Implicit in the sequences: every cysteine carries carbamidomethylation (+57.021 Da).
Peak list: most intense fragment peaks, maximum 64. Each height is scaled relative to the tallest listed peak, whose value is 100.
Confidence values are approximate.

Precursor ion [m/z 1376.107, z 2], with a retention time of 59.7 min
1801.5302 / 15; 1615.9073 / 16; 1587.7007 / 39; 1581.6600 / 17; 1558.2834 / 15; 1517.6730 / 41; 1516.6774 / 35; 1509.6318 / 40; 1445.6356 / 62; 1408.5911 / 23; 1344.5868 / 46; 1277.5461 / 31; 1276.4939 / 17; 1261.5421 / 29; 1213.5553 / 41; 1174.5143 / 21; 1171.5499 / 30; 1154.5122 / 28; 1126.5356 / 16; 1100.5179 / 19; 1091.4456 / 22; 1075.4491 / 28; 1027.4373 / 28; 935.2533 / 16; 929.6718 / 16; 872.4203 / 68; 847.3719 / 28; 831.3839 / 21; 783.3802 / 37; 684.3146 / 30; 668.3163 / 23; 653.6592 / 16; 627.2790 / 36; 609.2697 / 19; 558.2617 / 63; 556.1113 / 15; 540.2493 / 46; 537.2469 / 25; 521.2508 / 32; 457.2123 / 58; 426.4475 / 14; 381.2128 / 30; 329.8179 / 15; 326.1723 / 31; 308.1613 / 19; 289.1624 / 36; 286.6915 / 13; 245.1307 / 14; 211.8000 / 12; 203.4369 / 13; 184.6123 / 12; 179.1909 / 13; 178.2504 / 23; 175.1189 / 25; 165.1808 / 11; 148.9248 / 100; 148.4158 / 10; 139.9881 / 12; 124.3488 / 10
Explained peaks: 175.1189 = y1 +R, 289.1624 = y2 +N, 521.2508 = y4 +TM, 668.3163 = y5 +F, 831.3839 = y6 +Y, 1075.4491 = y8 +ED, 1174.5143 = y9 +V, 1261.5421 = y10 +S, 1408.5911 = y11 +M[+15.9949], 1509.6318 = y12 +T, 326.1723 = b3 +[-17.0265]-QTI, 457.2123 = b4 +M, 558.2617 = b5 +T, 872.4203 = b8 +SNL, 1100.5179 = b10 +NN, 1171.5499 = b11 +A, 1344.5868 = y11-CH4SO, 1445.6356 = y12-CH4SO, 1516.6774 = y13-CH4SO, 308.1613 = b3-H2O, 540.2493 = b5-H2O, 627.2790 = b6-H2O, 1154.5122 = b11-NH3, 245.1307 = int(IM), 1517.6730 = y13-CH4SO 13C
Peptide: [-17.0265]-QTIMTSNLNNAATM[+15.9949]SVEDYFTMNR
Confidence in the match: more likely than not
Other contenders: [-17.0265]-QTIMTSNLNNAATMSVEDYFTM[+15.9949]NR - less likely
Precursor neutral mass: 2750.199 Da

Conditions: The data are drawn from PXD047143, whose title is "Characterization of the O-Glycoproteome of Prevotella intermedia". Biological source: Prevotella intermedia ATCC 25611 = DSM 20706. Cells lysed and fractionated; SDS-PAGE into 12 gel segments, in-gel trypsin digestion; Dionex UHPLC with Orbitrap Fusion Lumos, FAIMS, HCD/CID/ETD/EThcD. Recorded for this sample: strain: ATCC 25611. enzyme=trypsin. Instrument: Orbitrap Fusion Lumos.